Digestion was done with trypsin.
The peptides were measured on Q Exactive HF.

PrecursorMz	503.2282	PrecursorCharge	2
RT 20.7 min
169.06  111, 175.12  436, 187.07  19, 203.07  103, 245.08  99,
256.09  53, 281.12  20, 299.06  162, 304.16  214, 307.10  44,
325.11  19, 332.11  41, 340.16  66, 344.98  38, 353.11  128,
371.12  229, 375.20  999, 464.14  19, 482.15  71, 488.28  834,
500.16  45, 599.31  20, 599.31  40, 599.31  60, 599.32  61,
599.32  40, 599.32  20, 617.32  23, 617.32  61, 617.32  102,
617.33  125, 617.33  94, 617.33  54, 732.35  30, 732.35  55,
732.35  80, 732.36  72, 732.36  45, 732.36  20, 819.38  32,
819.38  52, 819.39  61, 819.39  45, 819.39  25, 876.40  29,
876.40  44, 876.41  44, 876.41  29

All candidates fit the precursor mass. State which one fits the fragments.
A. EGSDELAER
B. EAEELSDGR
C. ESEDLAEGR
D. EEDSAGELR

Candidate A.

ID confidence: 0.99
Assignments: y1 at 175.12, y2 at 304.16, y3 at 375.20, y4 at 488.28, y5 at 617.33, y6 at 732.35, y7 at 819.39, y8 at 876.40, b2 at 187.07, y5-H2O at 599.31, b2-H2O at 169.06, b3-H2O at 256.09, b4-H2O at 371.12, b5-H2O at 500.16, internal-SD at 203.07, internal-DE at 245.08, internal-SDE at 332.11